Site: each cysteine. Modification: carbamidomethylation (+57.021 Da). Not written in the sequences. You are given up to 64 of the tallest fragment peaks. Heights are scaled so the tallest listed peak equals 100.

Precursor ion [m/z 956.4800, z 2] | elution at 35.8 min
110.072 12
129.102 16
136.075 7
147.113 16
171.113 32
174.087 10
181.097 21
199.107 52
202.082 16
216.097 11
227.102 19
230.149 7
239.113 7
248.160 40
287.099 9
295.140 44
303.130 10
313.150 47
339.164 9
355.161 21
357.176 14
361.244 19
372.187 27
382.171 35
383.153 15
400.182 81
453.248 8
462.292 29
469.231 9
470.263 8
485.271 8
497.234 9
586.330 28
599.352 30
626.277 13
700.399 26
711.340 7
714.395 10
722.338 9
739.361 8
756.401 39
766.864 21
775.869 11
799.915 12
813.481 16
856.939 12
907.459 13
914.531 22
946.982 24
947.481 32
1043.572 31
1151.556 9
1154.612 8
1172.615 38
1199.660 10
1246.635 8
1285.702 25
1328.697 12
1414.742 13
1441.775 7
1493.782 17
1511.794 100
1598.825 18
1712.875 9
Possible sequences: {"PTNSPELEETLTHTITK isolated at M+1": 0.90}
Modifications: none; Chemical formula: C82H135N21O31; Matched intensity: 87%; Protein match: Kininogen-1 (KNG1, P01042); Residues whose order the peaks leave open: none
Ion assignments: 110.072: imm. H, 129.102: y1-H2O, 147.113: y1, 171.113: a2, 174.087: internal-NS-CO, 181.097: b2-H2O, 199.107: b2, 202.082: internal-NS, 216.097: internal-TN, 227.102: internal-PE, 230.149: y2-H2O, 239.113: internal-TH, 248.160: y2, 295.140: b3-H2O, 303.130: internal-TNS, 313.150: b3, 361.244: y3, 372.187: a4, 382.171: b4-H2O, 383.153: b4-NH3, 400.182: b4, 453.248: internal-TLTH, 462.292: y4, 469.231: internal-PELE, 497.234: b5, 599.352: y5, 626.277: b6, 700.399: y6, 722.338: b7-NH3, 739.361: b7, 756.401: y13^2, 766.864: b14-H2O^2, 775.869: b14^2, 799.915: y14^2, 813.481: y7, 856.939: y15^2, 907.459: y16^2, 914.531: y8, 946.982: precursor-H2O^2, 947.481: precursor-NH3^2, 1043.572: y9, 1154.612: y10-H2O, 1172.615: y10, 1285.702: y11, 1414.742: y12, 1493.782: y13-H2O, 1511.794: y13, 1598.825: y14, 1712.875: y15

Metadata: Sample source (organism): Homo sapiens. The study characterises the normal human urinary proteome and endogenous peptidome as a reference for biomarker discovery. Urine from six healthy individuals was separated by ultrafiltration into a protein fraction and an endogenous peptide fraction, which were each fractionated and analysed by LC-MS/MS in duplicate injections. Conditions of this sample: material: urine; clinical group: healthy; extract: protein fraction (ultrafiltration retentate, digested); fraction: fraction 3-5; method: LC-MS/MS, Q Exactive. The data were collected using HCD fragmentation.